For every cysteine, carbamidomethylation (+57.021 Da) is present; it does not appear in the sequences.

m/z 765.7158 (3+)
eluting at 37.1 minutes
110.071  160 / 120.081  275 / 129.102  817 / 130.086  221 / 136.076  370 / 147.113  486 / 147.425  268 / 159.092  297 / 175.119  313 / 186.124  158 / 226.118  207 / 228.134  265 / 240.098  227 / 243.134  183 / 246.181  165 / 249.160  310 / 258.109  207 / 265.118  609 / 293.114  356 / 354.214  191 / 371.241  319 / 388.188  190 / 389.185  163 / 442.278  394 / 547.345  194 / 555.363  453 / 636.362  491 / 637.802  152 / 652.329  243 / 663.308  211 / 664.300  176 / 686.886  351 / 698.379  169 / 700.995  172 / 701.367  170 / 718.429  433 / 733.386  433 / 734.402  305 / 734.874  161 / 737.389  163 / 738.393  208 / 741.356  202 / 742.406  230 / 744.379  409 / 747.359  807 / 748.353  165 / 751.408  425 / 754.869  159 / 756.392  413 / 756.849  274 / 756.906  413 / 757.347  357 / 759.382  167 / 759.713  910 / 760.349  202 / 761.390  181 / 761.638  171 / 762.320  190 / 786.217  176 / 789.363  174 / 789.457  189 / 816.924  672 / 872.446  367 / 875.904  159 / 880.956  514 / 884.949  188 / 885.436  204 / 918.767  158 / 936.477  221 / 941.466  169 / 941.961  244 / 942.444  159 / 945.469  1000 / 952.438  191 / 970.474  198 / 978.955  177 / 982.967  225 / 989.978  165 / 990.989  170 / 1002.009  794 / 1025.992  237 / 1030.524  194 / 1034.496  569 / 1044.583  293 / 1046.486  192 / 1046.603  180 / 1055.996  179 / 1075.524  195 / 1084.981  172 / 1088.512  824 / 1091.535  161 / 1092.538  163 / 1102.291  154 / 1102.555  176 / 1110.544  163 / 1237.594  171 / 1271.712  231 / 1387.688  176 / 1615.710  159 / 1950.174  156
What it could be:
#1 EYLEQMETPQKEAYLAPVR, probability 99%
Modified residues: none
Precursor error: +0.1 ppm
Explained intensity: 38%
Bonds covered: 14 of 18
Order taken from the database: E1-Y2, P9-Q10, K11-E12, P17-V18
What each peak is: 136.076: Y immonium | 175.119: y1 | 186.124: y3++ | 265.118: a2 | 293.114: b2 | 354.214: y3-NH3 | 371.241: y3 | 388.188: b3-H2O | 442.278: y4 | 555.363: y5 | 636.362: y11++ | 663.308: b5 | 686.886: y12++ | 718.429: y6 | 742.406: y13-H2O++ | 751.408: y13++ | 759.713: precursor-H2O+++ | 789.363: b13++ | 789.457: y7 | 816.924: y14++ | 872.446: y15-NH3++ | 880.956: y15++ | 936.477: y16-H2O++ | 945.469: y16++ | 1002.009: y17++ | 1046.603: y9 | 1271.712: y11

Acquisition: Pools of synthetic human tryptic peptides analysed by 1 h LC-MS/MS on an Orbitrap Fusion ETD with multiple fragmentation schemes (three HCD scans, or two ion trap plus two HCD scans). Sample conditions: run type: standard. These are HCD spectra. Origin: chemical peptide synthesis.